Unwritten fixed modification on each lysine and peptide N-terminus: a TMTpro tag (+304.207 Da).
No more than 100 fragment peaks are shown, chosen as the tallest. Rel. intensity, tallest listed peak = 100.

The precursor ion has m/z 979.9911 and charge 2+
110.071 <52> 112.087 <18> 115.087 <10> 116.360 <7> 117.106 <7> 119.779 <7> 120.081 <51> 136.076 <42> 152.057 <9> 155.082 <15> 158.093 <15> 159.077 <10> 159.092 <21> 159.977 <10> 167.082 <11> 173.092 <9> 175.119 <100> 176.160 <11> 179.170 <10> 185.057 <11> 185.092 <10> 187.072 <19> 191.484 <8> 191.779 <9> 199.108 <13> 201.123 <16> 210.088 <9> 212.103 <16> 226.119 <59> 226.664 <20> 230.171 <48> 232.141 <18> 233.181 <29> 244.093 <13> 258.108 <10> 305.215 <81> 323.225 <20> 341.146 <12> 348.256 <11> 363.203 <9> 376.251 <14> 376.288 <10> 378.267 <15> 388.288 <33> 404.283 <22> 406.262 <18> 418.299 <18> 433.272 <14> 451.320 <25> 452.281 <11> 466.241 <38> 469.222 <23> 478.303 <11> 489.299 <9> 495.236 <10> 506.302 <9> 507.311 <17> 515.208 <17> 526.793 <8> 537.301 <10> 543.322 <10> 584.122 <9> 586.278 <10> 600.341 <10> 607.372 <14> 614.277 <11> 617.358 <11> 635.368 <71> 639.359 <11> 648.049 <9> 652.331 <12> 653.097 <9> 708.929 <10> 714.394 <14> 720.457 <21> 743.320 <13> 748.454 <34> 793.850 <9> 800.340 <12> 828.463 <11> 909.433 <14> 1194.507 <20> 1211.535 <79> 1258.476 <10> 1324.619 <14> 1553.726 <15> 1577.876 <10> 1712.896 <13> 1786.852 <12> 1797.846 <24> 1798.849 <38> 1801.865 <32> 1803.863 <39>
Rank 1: TTQIPQWCVEYMR, 99%
PTMs: only the fixed ones | Chemical formula: C81[13C]7H136N20[15N]2O24S2 | Theoretical neutral mass: 1957.9715 Da | Precursor error: -2.0 ppm | Bonds covered: 7 of 12 | Protein match: ATP-dependent RNA helicase DHX15 (DHX15, O43143) | Location: 167-179 | Order not fixed by the main ion series: P5-W7, C8-E10, Y11-M12
Annotation: 175.12 y1, 305.22 whole tag, 1211.54 y9, 635.37 b3, 136.08 Imm-Y, 748.45 b4, 469.22 y3, 159.09 Imm-W, 720.46 a4, 1194.51 y9-NH3, 406.26 b1, 112.09 Imm-R-NH3, 515.21 internal-PQWC, 507.31 b2, 378.27 a1, 1553.73 y12, 158.09 y1-NH3, 607.37 a3, 1324.62 y10, 743.32 internal-PQWCVE, 800.34 y6, 617.36 b3-H2O, 614.28 internal-PQWCV, 489.30 b2-H2O

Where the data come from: The sample analysed here came from Homo sapiens. Sample conditions: strain: LNCaP; material: nuclear lysate. Cleavage enzyme: trypsin. Fragmentation by HCD; spectra measured on Orbitrap Exploris 480.